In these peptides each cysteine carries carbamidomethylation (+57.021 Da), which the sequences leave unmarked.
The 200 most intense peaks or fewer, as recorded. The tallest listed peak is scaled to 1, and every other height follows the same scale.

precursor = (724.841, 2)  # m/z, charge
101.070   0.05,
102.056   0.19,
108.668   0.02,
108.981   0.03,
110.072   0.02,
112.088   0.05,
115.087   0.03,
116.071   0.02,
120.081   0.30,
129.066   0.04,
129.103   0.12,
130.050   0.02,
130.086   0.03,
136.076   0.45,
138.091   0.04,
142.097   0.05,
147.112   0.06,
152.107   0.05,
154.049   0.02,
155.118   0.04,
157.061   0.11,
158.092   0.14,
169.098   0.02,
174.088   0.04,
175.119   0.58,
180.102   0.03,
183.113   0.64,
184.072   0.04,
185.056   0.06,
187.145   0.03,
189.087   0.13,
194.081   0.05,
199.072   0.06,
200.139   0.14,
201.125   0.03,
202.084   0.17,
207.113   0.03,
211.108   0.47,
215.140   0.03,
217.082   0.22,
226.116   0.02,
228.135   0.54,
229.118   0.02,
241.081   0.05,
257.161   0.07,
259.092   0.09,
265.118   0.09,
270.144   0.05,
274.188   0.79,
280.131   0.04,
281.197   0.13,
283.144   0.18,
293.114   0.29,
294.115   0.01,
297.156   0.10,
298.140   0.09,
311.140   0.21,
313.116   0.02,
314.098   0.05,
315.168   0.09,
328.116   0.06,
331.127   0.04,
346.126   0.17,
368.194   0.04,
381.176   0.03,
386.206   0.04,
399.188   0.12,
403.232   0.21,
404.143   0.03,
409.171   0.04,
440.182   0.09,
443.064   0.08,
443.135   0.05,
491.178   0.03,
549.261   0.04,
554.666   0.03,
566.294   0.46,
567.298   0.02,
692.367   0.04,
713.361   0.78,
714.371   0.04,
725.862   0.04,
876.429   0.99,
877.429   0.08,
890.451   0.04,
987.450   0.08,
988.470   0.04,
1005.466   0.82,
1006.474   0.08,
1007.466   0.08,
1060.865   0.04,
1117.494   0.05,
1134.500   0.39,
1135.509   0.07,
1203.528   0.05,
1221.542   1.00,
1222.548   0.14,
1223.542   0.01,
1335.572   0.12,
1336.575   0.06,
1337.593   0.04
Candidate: LNSEEYFYEVR
Assignment confidence: 99%
Modifications: none
Monoisotopic mass: 1447.6620 Da
Cleavages seen: 10 of 10
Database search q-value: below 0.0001
Assigned peaks:
ion	m/z
y(1)	175.12
y(2)	274.19
y(3)	403.23
y(4)	566.29
y(5)	713.36
y(6)	876.43
y(7)	1005.47
y(8)	1134.50
y(9)	1221.54
y(10)	1335.57
b(2)	228.14
b(3)	315.17
y(1)-17	158.09
y(2)-17	257.16
y(3)-17	386.21
y(4)-17	549.26
y(7)-18	987.45
y(8)-17	1117.49
y(9)-18	1203.53
b(2)-17	211.11
b(3)-18	297.16
b(3)-17	298.14
a(2)	200.14
internal NS-28	174.09
internal NS-18	184.07
internal SE-28	189.09
internal SE-18	199.07
internal EV-28	201.13
internal NS	202.08
internal SE	217.08
internal EV	229.12
internal EE-18	241.08
internal EE	259.09
internal EY-28	265.12
internal YF-28	283.14
internal EY	293.11
internal YF	311.14
internal NSE-18	313.12
internal SEE-18	328.12
internal NSE	331.13
internal SEE	346.13
internal EYF	440.18
imm E	102.06
imm R-17	112.09
imm F	120.08
imm Y	136.08
internal EY M+1	294.12
y(4) M+1	567.30
y(5) M+1	714.37
y(6) M+1	877.43
y(7) M+1	1006.47
y(8) M+1	1135.51
y(9) M+1	1222.55
y(9) M+2	1223.54
y(10) M+1	1336.58

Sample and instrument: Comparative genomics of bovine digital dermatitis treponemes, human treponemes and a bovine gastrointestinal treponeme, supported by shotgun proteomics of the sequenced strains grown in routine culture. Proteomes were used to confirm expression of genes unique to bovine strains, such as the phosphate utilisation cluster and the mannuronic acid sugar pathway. The sample: material: cell pellet. Proteolytic enzyme: trypsin. Spectra were acquired on Q Exactive.